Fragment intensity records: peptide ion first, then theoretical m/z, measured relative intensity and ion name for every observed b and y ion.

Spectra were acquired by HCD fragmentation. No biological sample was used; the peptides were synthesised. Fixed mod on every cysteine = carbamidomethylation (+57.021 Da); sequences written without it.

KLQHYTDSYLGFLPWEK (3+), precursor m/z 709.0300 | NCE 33
147.113 | 143 y1
276.155 | 92 y2
386.211 | 22 b6 2+
443.725 | 112 b7 2+
462.235 | 87 y3
487.241 | 203 b8 2+
507.304 | 29 b4
559.287 | 999 y4
568.772 | 116 b9 2+
653.825 | 26 b11 2+
670.367 | 41 b5
672.372 | 122 y5
819.440 | 77 y6
876.461 | 594 y7
886.442 | 26 b7
973.474 | 161 b8
989.545 | 179 y8
1136.537 | 166 b9
1306.643 | 26 b11

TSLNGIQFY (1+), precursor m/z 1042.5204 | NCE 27
182.081 | 704 y1
189.087 | 72 b2
302.171 | 105 b3
329.150 | 169 y2
416.214 | 290 b4
457.208 | 936 y3
473.235 | 754 b5
570.292 | 112 y4
586.320 | 999 b6
627.314 | 76 y5
714.378 | 569 b7
741.357 | 168 y6
854.441 | 159 y7
861.446 | 559 b8
941.473 | 18 y8

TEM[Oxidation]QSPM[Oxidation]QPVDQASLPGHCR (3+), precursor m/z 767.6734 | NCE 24
175.119 | 27 y1
231.098 | 150 b2
313.645 | 219 y5 2+
335.150 | 39 y2
370.187 | 32 y6 2+
378.133 | 127 b3
413.703 | 17 y7 2+
449.222 | 30 y8 2+
506.192 | 136 b4
513.251 | 39 y9 2+
529.230 | 61 y4
570.764 | 63 y10 2+
593.224 | 271 b5
626.283 | 613 y5
668.825 | 295 y12 2+
732.854 | 48 y13 2+
739.367 | 66 y6
806.372 | 21 y14 2+
826.399 | 182 y7
837.312 | 34 b7
854.898 | 999 y15 2+
897.436 | 109 y8
898.414 | 456 y16 2+
962.444 | 140 y17 2+
965.370 | 110 b8
1025.495 | 65 y9
1035.961 | 121 y18 2+
1140.521 | 105 y10
1161.491 | 31 b10
1336.643 | 71 y12

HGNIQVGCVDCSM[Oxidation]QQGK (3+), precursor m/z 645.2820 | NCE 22
204.134 | 265 y2
353.685 | 189 b7 2+
422.215 | 303 b4
433.701 | 290 b8 2+
485.192 | 188 y8 2+
550.273 | 880 b5
607.287 | 185 y5
649.342 | 816 b6
694.319 | 375 y6
706.363 | 264 b7
854.349 | 341 y7
865.856 | 250 b15 2+
866.394 | 663 b8
965.462 | 288 b9
969.376 | 999 y8
1068.445 | 308 y9
1228.475 | 191 y10

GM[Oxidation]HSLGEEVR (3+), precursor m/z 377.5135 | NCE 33
175.119 | 999 y1
274.187 | 807 y2
342.123 | 119 b3
403.230 | 940 y3
429.155 | 209 b4
532.273 | 370 y4
589.294 | 883 y5
599.261 | 82 b6

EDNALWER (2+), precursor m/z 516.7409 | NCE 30
175.119 | 188 y1
245.077 | 69 b2
302.166 | 5 y4 2+
304.162 | 243 y2
359.120 | 59 b3
430.157 | 44 b4
490.241 | 999 y3
543.241 | 5 b5
603.325 | 599 y4
674.362 | 283 y5
788.405 | 220 y6
903.432 | 72 y7

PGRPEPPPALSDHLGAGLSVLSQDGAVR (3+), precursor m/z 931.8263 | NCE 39
155.081 | 73 b2
175.119 | 441 y1
274.187 | 22 y2
311.183 | 283 b3
317.669 | 215 b6 2+
366.195 | 234 b7 2+
402.246 | 999 y4
408.235 | 39 b4
414.722 | 91 b8 2+
450.240 | 170 b9 2+
506.782 | 62 b10 2+
517.273 | 61 y5
537.278 | 497 b5
607.812 | 69 b12 2+
634.331 | 153 b6
645.331 | 55 y6
676.341 | 292 b13 2+
731.383 | 66 b7
732.363 | 155 y7
732.883 | 59 b14 2+
761.394 | 125 b15 2+
825.423 | 50 b17 2+
845.448 | 170 y8
899.473 | 232 b9
925.481 | 44 b19 2+
944.516 | 99 y9
1012.557 | 131 b10
1031.548 | 215 y10
1031.558 | 215 b21 2+
1099.589 | 48 b11
1144.632 | 86 y11
1196.616 | 34 b24 2+
1201.654 | 201 y12
1214.616 | 820 b12
1272.691 | 117 y13
1329.712 | 572 y14
1351.675 | 38 b13
1442.796 | 181 y15
1579.855 | 38 y16

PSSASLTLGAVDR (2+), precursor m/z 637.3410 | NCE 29
175.119 | 439 y1
185.092 | 481 b2
272.124 | 225 b3
290.146 | 83 y2
343.161 | 297 b4
389.214 | 114 y3
430.193 | 187 b5
460.251 | 128 y4
517.273 | 739 y5
543.277 | 193 b6
545.299 | 57 y11 2+
588.815 | 83 y12 2+
630.357 | 545 y6
644.325 | 110 b7
731.405 | 999 y7
757.409 | 75 b8
814.430 | 88 b9
844.489 | 389 y8
931.521 | 672 y9
1002.558 | 264 y10
1089.590 | 608 y11
1176.622 | 466 y12

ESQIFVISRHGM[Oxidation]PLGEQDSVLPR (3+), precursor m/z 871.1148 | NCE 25
175.119 | 32 y1
217.082 | 26 b2
272.172 | 71 y2
345.140 | 538 b3
385.256 | 51 y3
458.225 | 321 b4
571.356 | 250 y5
599.322 | 79 b10 2+
605.293 | 133 b5
605.825 | 299 y11 2+
627.833 | 85 b11 2+
701.351 | 529 b12 2+
704.361 | 140 b6
707.853 | 41 y13 2+
749.877 | 29 b13 2+
776.383 | 179 y14 2+
806.419 | 125 b14 2+
814.442 | 108 y7
817.445 | 69 b7
834.930 | 46 b15 2+
854.433 | 185 y15 2+
897.949 | 460 y16 2+
899.451 | 95 b16 2+
943.484 | 51 y8
954.491 | 639 y17 2+
1000.506 | 200 y9
1004.026 | 597 y18 2+
1020.994 | 132 b18 2+
1060.579 | 75 b9
1077.560 | 999 y19 2+
1114.044 | 37 b20 2+
1134.102 | 258 y20 2+
1170.586 | 57 b21 2+
1197.637 | 51 b10
1210.643 | 296 y11
1401.694 | 49 b12

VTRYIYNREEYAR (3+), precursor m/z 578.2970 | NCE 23
175.119 | 639 y1
357.224 | 163 b3
409.219 | 402 y3
533.793 | 440 b8 2+
538.262 | 247 y4
598.315 | 220 b9 2+
662.836 | 607 b10 2+
667.305 | 330 y5
688.833 | 320 y10 2+
744.367 | 249 b11 2+
779.886 | 999 b12 2+
823.406 | 113 y6